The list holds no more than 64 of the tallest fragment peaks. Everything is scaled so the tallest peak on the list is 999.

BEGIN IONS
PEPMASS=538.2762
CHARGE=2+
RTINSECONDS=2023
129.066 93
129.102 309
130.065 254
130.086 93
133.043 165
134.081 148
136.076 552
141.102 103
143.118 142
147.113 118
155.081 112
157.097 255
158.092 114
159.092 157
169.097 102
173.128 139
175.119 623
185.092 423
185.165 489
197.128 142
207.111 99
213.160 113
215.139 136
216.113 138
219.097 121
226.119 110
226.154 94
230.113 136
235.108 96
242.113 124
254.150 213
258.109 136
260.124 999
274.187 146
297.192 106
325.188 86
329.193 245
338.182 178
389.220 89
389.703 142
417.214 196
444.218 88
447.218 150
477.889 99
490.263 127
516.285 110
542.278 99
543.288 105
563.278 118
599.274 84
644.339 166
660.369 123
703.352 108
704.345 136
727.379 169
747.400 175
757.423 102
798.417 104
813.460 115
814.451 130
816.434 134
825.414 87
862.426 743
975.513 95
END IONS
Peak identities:
260.124  y3
169.097  b2
226.119  b3
325.188  b4
644.339  b7
816.434  b9
242.113  y3-H2O
727.379  b8-H2O
798.417  b9-H2O
141.102  a2
297.192  a4
230.113  int GTA
254.150  int PGV
417.214  int PGVY
516.285  int PGVYV
136.076  imm(Y)
Top candidate: APGVYVGTAPSG
How sure: likely, 75%
Next best: none
Measured neutral mass: 1074.538 Da

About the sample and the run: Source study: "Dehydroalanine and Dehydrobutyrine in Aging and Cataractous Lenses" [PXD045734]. The sample under study is from Homo sapiens. The sample: material: lens fiber cells; extract: urea-insoluble fraction; lens region: outer nucleus. The proteins had been digested by trypsin. Instrument used: Q Exactive. Fragmentation used: HCD.